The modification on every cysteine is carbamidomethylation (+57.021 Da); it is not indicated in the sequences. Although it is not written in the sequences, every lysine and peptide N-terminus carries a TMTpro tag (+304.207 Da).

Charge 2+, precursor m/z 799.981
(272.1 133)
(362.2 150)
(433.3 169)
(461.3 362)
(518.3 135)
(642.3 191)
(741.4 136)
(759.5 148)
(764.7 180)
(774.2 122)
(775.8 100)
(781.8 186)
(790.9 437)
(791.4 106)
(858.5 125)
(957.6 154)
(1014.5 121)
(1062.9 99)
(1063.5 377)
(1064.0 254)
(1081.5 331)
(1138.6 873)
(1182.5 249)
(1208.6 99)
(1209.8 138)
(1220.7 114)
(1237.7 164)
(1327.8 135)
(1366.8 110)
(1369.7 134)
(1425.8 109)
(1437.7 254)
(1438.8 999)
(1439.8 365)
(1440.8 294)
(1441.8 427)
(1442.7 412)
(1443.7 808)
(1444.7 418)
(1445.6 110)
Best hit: GVGPGSVVGLSLPR (very high)
Modifications: only the fixed ones
Calculated monoisotopic mass: 1597.9476 Da
Bond coverage: 8 of 13
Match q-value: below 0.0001
Source protein: Siderophore biosynthesis non-ribosomal peptide synthetase modules, Bacillibactin synthetase component F (KY5_0303c, A0A291Q0R2)
Location: 514-527
Protein's organism: Streptomyces formicae
Order taken from the database: P4-S6, L10-L12, P13-R14
Peak identities:
(272.1 133) (y2)
(362.2 150) (b1)
(433.3 169) (a2)
(461.3 362) (b2)
(518.3 135) (b3)
(642.3 191) (y6)
(741.4 136) (y7 or b6-H2O)
(759.5 148) (b6)
(764.7 180) (?)
(774.2 122) (?)
(775.8 100) (?)
(781.8 186) (?)
(790.9 437) (p-H2O 2+)
(791.4 106) (?)
(858.5 125) (b7)
(957.6 154) (b8)
(1014.5 121) (b9)
(1062.9 99) (?)
(1063.5 377) (?)
(1064.0 254) (?)
(1081.5 331) (y11)
(1138.6 873) (y12)
(1182.5 249) (?)
(1208.6 99) (?)
(1209.8 138) (?)
(1220.7 114) (y13-NH3)
(1237.7 164) (y13)
(1327.8 135) (b12)
(1366.8 110) (?)
(1369.7 134) (?)
(1425.8 109) (?)
(1437.7 254) (?)
(1438.8 999) (?)
(1439.8 365) (?)
(1440.8 294) (?)
(1441.8 427) (?)
(1442.7 412) (?)
(1443.7 808) (?)
(1444.7 418) (?)
(1445.6 110) (?)

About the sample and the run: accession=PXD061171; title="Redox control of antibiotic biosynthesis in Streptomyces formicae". The sample analysed here came from Streptomyces formicae. Sample details: material: whole-cell biomass; medium: SFM agar; time: 5 days growth. Proteins were proteolysed with trypsin. Run on Orbitrap Eclipse, fragmented with CID. Fragment m/z values are accurate only to about 0.5.